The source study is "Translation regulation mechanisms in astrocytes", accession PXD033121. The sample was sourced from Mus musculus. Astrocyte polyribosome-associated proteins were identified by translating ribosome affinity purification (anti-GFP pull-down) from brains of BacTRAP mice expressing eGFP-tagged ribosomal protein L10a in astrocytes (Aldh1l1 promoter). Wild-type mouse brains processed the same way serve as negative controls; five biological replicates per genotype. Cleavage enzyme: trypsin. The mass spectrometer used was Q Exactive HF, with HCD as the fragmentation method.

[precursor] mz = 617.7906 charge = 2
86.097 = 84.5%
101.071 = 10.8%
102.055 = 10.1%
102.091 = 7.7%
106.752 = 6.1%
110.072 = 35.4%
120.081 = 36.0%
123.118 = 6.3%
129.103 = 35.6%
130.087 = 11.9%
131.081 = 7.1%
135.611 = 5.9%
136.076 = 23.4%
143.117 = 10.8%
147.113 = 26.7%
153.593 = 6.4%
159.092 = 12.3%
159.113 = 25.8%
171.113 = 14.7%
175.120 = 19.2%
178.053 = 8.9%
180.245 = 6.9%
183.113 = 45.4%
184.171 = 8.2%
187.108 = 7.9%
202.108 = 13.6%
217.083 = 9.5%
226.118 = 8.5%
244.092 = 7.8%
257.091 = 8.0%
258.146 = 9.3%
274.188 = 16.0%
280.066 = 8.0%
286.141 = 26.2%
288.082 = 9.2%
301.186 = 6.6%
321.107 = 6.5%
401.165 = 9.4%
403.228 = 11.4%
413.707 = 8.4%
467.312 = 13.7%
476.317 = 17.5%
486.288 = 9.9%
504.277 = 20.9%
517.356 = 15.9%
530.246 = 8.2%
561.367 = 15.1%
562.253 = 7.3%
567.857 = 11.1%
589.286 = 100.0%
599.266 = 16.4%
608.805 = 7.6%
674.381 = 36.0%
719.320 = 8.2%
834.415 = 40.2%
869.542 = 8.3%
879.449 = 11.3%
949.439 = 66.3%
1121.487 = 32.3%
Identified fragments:
86.10: immonium L/I
949.44: y8
834.42: y7
674.38: y6
1121.49: y9
286.14: b2
504.28: y4
175.12: y1
274.19: y2
403.23: y3
102.06: immonium E
401.17: b3
258.15: a2
Peptide matches:
1. LD[Carbamidomethyl]DC[Carbamidomethyl]GLTEVR (80%)
2. [Carbamidomethyl]-LDDC[Carbamidomethyl]GLTEVR (10%)
Same sequence; the site is what is uncertain.
Protein: Ribonuclease inhibitor (Rnh1, Q91VI7)
Protein's organism: Mus musculus
Neutral mass: 1233.567 Da